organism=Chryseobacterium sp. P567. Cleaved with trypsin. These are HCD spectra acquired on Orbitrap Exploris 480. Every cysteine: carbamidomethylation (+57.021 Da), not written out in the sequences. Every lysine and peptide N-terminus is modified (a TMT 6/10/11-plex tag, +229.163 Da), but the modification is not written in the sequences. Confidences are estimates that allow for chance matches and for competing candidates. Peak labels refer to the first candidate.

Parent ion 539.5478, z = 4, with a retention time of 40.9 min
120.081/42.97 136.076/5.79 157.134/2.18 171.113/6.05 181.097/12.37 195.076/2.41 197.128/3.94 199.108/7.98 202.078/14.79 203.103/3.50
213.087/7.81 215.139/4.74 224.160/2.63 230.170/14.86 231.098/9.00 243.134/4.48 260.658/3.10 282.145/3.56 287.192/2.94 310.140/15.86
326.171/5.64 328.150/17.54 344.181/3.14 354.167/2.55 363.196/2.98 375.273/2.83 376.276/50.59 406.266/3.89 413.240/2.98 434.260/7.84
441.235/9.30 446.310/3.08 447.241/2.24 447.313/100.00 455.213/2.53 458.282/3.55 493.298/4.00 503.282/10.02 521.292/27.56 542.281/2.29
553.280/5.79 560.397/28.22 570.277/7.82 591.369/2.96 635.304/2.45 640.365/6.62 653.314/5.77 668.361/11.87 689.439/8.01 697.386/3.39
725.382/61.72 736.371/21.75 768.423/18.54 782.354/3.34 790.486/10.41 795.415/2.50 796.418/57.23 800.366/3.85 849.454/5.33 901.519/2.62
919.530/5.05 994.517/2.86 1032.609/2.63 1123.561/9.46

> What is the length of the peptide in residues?
16 residues.

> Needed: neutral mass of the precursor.
2154.162 Da, which is the difference m/z − 1.00728 multiplied by 4.

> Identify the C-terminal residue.
Lysine (K)

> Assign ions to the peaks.
376.276	y1 +K
447.313	y2 +A
224.160	y2++
560.397	y3 +I
689.439	y4 +E
790.486	y5 +T
919.530	y6 +E
1032.609	y7 +L
287.192	b1 +G
434.260	b2 +F
521.292	b3 +S
668.361	b4 +F
725.382	b5 +G
796.418	b6 +A
994.517	b8 +PT
1123.561	b9 +E
901.519	y6-H2O
503.282	b3-H2O
406.266	a2
493.298	a3
640.365	a4
697.386	a5
768.423	a6
171.113	internal PT-CO
181.097	internal PT-H2O
199.108	internal PT
203.103	internal TE-CO
213.087	internal TE-H2O
215.139	internal EL-CO
231.098	internal TE
243.134	internal EL
310.140	internal PTE-H2O
326.171	internal TEL-H2O
328.150	internal PTE
344.181	internal TEL
441.235	internal PTEL
570.277	internal PTELE
120.081	Imm-F
230.170	intact tag

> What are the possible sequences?
GFSFGAPTELETEIAK [0.99]

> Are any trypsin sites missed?
Zero.

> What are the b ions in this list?
b1, b2, b3, b4, b5, b6, b8 and b9.

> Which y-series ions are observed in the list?
y1, y2, y3, y4, y5, y6 and y7.

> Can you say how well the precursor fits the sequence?
From the calculated m/z, 539.5476, an error of +0.3 ppm follows.